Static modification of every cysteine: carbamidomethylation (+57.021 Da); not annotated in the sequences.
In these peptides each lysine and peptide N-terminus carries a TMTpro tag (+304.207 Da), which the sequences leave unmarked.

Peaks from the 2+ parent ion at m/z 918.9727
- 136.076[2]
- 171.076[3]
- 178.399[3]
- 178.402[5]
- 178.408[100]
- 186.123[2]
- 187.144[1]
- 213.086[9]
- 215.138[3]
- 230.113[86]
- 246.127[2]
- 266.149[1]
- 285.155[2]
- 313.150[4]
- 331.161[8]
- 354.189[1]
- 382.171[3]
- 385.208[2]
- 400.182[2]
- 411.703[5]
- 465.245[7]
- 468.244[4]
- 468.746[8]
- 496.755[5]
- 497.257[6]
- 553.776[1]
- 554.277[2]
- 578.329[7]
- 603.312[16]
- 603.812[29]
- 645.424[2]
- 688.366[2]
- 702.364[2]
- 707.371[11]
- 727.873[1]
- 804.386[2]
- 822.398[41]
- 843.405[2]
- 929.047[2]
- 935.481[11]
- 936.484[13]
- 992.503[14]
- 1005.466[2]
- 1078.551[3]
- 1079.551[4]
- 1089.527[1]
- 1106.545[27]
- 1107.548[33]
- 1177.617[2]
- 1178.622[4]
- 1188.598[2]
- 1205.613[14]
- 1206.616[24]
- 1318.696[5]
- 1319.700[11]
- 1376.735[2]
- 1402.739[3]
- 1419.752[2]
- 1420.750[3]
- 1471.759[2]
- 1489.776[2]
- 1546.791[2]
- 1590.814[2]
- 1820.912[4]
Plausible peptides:
1. CLEDLGNVLTSTPN (almost certain)
PTMs: only the fixed ones; Matched intensity: 54%; Protein match: Acyl-CoA-binding domain-containing protein 5 (ACBD5, Q5T8D3); Observed mass: 1835.931 Da; Termini: one end was not made by the enzyme; Order not shown by the fragments: P13-N14
Peak assignments: [(230.113, "y2"), (331.161, "y3"), (465.245, "b1"), (578.329, "b2"), (707.371, "b3"), (822.398, "b4"), (935.481, "b5"), (992.503, "b6"), (1106.545, "b7"), (1205.613, "b8"), (1318.696, "b9"), (1419.752, "b10"), (213.086, "y2-NH3"), (313.150, "y3-H2O"), (400.182, "y4-H2O"), (804.386, "b4-H2O"), (1089.527, "b7-NH3"), (1188.598, "b8-NH3"), (1078.551, "a7"), (1177.617, "a8"), (187.144, "internal LT-CO"), (215.138, "internal LT"), (285.155, "internal LGN"), (936.484, "b5 isotope"), (1079.551, "a7 isotope"), (1107.548, "b7 isotope")]

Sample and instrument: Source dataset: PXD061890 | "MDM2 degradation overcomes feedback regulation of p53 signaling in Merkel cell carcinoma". The sample is from Homo sapiens. The protease used was trypsin. Spectra were acquired by HCD fragmentation; the instrument was Orbitrap Fusion Lumos.